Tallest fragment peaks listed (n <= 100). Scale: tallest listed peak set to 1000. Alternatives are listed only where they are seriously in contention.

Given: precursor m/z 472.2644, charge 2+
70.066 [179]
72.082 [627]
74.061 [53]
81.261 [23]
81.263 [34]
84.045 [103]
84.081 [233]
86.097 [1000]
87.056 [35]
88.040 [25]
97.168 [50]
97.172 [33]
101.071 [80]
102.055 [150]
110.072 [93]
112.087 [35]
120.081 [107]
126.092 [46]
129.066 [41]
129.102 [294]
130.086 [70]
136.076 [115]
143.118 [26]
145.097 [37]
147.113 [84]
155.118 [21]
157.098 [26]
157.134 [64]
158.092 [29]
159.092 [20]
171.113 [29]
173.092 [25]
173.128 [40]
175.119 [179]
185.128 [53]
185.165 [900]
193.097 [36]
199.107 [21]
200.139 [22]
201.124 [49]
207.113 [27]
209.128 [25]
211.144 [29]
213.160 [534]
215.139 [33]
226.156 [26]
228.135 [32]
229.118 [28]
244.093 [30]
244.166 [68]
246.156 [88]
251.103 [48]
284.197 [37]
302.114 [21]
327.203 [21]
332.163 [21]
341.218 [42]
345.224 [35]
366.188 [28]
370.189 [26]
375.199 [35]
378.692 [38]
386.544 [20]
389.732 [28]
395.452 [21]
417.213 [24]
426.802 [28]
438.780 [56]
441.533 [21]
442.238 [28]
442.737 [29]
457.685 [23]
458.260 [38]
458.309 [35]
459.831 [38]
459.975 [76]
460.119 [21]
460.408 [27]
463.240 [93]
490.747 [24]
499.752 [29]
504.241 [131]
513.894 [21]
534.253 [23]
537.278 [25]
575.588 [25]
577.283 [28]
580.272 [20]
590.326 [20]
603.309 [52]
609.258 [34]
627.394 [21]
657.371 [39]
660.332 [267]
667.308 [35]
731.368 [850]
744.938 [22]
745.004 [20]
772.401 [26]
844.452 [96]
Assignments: 72.08 imm(V); 84.05 imm(E-H2O); 86.10 imm(L/I); 101.07 int AG-CO; 102.06 imm(E); 112.09 imm(R-NH3); 129.07 int AG; 129.10 int GV-CO; 157.10 int GV; 157.13 int LA-CO; 158.09 y(1)-NH3; 175.12 y(1); 185.13 int LA; 185.17 a(2); 201.12 int VE-CO; 213.16 b(2); 228.14 int AGV; 229.12 int VE; 246.16 y(2); 284.20 b(3); 341.22 b(4); 366.19 y(7)++; 375.20 y(3); 504.24 y(4); 603.31 y(5); 660.33 y(6); 731.37 y(7); 844.45 y(8)
Top candidate: VLAGVEEAR - confident
Modifications: none
Monoisotopic mass: 942.5134 Da
Error: +0.8 ppm
Bond coverage: 8 of 8
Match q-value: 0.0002
Measured neutral mass: 942.514 Da
Order not shown by the fragments: none

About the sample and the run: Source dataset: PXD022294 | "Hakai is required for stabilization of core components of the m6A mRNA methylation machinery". Sample: Drosophila melanogaster. Sample details: strain: S2R+; material: cells; genotype: control knockdown (lacZ dsRNA). Enzymatic digestion was performed using trypsin. Run on Q Exactive Plus, fragmented with HCD.